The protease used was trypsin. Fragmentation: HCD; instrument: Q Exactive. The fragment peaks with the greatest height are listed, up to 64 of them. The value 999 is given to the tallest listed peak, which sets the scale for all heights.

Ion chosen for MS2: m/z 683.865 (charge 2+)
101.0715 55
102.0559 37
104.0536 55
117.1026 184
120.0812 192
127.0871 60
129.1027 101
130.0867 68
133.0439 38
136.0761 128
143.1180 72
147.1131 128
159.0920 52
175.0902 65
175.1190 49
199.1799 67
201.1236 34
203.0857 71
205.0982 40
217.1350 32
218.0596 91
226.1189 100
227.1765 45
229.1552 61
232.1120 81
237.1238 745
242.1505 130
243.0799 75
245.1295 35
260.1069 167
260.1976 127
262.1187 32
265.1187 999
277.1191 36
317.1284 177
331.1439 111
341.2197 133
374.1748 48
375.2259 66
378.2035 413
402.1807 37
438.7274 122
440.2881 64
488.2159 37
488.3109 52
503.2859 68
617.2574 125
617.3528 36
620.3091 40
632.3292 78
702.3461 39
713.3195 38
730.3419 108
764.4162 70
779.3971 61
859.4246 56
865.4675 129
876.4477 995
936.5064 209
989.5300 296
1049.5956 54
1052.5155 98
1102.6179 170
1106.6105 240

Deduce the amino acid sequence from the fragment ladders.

The 2+ precursor ion, m/z 683.865, has neutral mass 1365.715 Da.

y series (read from the C-terminus; start 19.018, water plus a proton):
y1 147.1131: +128.0953 = K
y2 260.1976: +113.0845 = L/I
y4 503.2859: +243.0883 = a mass that would fit D + Q, or E + N, or G + W
y5 632.3292: +129.0433 = E
y6 779.3971: +147.0679 = F
y7 876.4477: +97.0506 = P
y8 989.5300: +113.0823 = L/I
y9 1102.6179: +113.0879 = L/I
Delta mass, final y ion to intact peptide (MH+): 264.10 = a mass that would fit T + Y

b series, N-terminal residue first, counted from a proton (1.007):
b2 265.1187: +264.1114 = a mass that would fit T + Y
b3 378.2035: +113.0848 = L/I

What the steps support is <gap 264.1114>LLPFE<gap 243.0883>LK; they leave the rest open. L stands for leucine or isoleucine, which have the same mass.

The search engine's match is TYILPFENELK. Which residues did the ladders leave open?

264.1114 Da is TY, whose residues add up to 264.111.
243.0883 Da is NE, whose residues add up to 243.086.
Its calculated mass is 1365.718 Da, and the precursor gives 1365.715.

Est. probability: 99%
Annotation: 102.0559 = Imm-E; 120.0812 = Imm-F; 129.1027 = y1-H2O; 130.0867 = y1-NH3; 136.0761 = Imm-Y; 147.1131 = y1; 199.1799 = int(IL-CO); 217.1350 = int(PF-CO); 227.1765 = int(IL); 237.1238 = a2; 245.1295 = int(PF); 260.1976 = y2; 265.1187 = b2; 277.1191 = int(FE); 374.1748 = int(PFE); 378.2035 = b3; 438.7274 = y7++; 488.2159 = int(PFEN); 503.2859 = y4; 617.2574 = int(PFENE); 632.3292 = y5; 730.3419 = int(PFENEL); 779.3971 = y6; 859.4246 = y7-NH3; 876.4477 = y7; 989.5300 = y8; 1102.6179 = y9